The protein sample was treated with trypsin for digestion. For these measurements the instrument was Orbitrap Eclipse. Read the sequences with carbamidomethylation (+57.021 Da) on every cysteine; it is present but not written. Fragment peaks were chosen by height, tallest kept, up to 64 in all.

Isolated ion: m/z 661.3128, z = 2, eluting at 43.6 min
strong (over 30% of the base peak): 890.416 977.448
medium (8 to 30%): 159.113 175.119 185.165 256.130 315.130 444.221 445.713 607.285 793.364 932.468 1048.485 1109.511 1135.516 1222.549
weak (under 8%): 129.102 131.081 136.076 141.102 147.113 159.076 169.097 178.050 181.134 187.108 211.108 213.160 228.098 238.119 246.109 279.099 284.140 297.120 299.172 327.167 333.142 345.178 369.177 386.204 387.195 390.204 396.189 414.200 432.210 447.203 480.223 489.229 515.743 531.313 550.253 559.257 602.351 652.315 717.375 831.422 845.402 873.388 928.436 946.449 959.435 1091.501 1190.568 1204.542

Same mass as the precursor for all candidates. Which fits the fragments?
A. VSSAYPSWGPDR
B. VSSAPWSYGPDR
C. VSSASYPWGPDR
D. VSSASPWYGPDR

Option D: VSSASPWYGPDR.

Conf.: firm
Identified fragments: 131.081 = internal SA-28 | 136.076 = imm Y | 159.076 = internal SA | 159.113 = a2 | 169.097 = b2-18 | 175.119 = y1 | 187.108 = b2 | 228.098 = internal SSA-18 | 246.109 = internal SSA | 256.130 = b3-18 | 284.140 = internal PW | 327.167 = b4-18 | 333.142 = internal SSAS | 345.178 = b4 | 387.195 = y3 | 414.200 = b5-18 | 432.210 = b5 | 444.221 = y4 | 445.713 = y7^2+ | 447.203 = internal PWY | 480.223 = y8-18^2+ | 489.229 = y8^2+ | 515.743 = y9-18^2+ | 559.257 = y10-18^2+ | 607.285 = y5 | 793.364 = y6 | 873.388 = y7-17 | 890.416 = y7 | 959.435 = y8-18 | 977.448 = y8 | 1048.485 = y9 | 1135.516 = y10 | 1204.542 = y11-18 | 1222.549 = y11